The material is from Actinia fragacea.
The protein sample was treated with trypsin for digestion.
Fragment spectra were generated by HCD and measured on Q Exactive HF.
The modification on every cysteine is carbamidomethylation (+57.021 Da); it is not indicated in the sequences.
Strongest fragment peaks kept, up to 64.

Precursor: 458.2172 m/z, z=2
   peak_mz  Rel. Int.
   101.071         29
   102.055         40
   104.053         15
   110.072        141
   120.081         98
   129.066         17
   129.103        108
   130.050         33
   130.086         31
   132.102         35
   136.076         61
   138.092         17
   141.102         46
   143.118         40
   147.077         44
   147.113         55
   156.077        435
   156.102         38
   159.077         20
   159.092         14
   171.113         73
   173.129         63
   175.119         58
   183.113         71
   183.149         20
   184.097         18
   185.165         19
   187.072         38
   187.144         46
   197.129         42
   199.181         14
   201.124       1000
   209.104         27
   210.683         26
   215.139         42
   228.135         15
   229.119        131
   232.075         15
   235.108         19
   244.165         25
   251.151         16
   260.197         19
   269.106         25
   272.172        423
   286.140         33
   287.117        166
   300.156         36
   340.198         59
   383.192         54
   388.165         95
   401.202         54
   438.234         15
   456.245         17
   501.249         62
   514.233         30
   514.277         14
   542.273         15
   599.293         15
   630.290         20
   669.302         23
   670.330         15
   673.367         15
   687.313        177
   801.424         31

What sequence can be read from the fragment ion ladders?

Precursor neutral mass is 914.420 Da (m/z 458.2172, charge state 2+).

y ions, from the C-terminus, starting at water plus a proton (19.018):
y1 156.077: +137.059 = H
y2 287.117: +131.040 = M
y3 388.165: +101.048 = T
y4 501.249: +113.084 = L/I
y5 630.290: +129.041 = E
y6 687.313: +57.023 = G
The gap from the last y ion to the whole peptide (MH+) is 228.11, which corresponds to maybe D + L/I, or E + V; order not shown

b fragments, read from the N-terminus, starting with one proton (1.007):
b2 229.119: +228.112 = maybe D + L/I, or E + V, or M + P; order not shown
b3 286.140: +57.021 = G

Sequence with mass gaps: {228.112}GELTMH. L = Leu or Ile.

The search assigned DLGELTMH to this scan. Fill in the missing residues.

228.112 Da is DL, whose residues add up to 228.111.
Peptide mass: 914.417 Da (calculated).

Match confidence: firm, 99%
Labelled peaks: 102.055 is imm(E), 104.053 is imm(M), 110.072 is imm(H), 143.118 is int(LG-CO), 156.077 is y1, 159.077 is int(GE-CO), 171.113 is int(LG), 187.072 is int(GE), 187.144 is int(LT-CO), 197.129 is int(LT-H2O), 201.124 is a2, 215.139 is int(LT), 229.119 is b2, 269.106 is y2-H2O, 286.140 is b3, 287.117 is y2, 300.156 is int(LGE), 388.165 is y3, 401.202 is int(GELT), 501.249 is y4, 630.290 is y5, 669.302 is y6-H2O, 687.313 is y6